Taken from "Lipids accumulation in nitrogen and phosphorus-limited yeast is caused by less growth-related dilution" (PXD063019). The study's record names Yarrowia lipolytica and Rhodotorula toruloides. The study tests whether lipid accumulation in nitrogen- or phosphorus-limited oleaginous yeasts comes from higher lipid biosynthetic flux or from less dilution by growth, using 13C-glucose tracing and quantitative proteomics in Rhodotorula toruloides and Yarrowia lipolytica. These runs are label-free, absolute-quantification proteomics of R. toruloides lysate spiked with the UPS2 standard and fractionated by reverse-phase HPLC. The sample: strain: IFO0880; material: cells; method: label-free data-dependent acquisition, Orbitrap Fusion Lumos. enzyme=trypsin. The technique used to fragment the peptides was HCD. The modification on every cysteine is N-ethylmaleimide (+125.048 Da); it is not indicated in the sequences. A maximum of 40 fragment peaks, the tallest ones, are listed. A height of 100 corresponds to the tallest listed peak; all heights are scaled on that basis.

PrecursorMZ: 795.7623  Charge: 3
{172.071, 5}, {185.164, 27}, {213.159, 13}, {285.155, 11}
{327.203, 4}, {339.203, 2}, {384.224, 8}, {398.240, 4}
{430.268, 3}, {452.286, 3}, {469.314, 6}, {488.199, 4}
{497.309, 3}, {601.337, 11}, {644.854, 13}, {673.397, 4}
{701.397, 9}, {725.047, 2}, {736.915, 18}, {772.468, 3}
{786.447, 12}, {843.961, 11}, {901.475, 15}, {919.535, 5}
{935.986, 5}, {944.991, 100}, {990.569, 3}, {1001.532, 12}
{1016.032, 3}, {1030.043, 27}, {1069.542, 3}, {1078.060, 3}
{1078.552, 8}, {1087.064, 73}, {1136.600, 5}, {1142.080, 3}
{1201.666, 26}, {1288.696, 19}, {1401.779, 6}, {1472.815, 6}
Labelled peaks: 430.268 y4+; 673.397 y6+; 772.468 y7+; 919.535 y8+; 990.569 y9+; 1201.666 y11+; 601.337 y11++; 1288.696 y12+; 644.854 y12++; 1401.779 y13+; 701.397 y13++; 1472.815 y14+; 736.915 y14++; 786.447 y15++; 843.961 y16++; 901.475 y17++; 944.991 y18++; 1001.532 y19++; 1030.043 y20++; 1087.064 y21++; 725.047 y21+++; 1136.600 y22++; 213.159 b2+; 327.203 b3+; 384.224 b4+; 497.309 b5+; 935.986 y18-H2O++; 1078.060 y21-H2O++; 1078.552 y21-NH3++; 185.164 a2+; 469.314 a5+; 172.071 int(NG); 285.155 int(NGI)
Peptide: LVNGISDDVALSPNAFVSRPSVK (confidence 99%)
Error: -2.1 ppm; Share of listed intensity explained: 96%; Backbone bonds with an ion: 17 of 22; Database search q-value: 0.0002; Neutral mass: 2384.265 Da